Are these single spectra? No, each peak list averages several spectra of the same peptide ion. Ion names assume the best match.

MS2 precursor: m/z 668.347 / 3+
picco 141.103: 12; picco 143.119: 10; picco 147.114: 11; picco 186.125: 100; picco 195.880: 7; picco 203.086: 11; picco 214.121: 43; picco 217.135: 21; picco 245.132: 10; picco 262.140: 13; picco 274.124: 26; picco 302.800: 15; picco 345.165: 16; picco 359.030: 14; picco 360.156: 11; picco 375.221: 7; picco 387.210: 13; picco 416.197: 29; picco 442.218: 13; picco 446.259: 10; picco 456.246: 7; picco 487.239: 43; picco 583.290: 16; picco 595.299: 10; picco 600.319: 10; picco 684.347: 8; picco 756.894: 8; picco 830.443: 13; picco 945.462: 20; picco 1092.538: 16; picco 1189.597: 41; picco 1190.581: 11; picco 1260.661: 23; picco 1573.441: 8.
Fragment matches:
y1 +K	147.114
y2 +D	262.140
y3 +L	375.221
y4 +A	446.259
y7 +QQQ	830.443
y8 +D	945.462
y9 +F	1092.538
y10 +P	1189.597
y10^2	595.299
b2 +[Carbamidomethyl]-GV	214.121
b3 +M	345.165
b4 +A	416.197
b5 +A	487.239
b6 +L	600.319
a2	186.125
int MA	203.086
int PF-28	217.135
int PF	245.132
int MAA	274.124
int PFD	360.156
int MAAL	387.210
y10+i	1190.581
Top hit: [Carbamidomethyl]-GVMAALLTPFDQQQALDK - 98%
Elemental formula: C88H143N23O28S
Theoretical neutral mass: 2002.0194 Da
Explained intensity: 77%
Bond coverage: 13 of 17
Taxon: Escherichia coli

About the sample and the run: Derived from Escherichia coli. The method of fragmentation was HCD.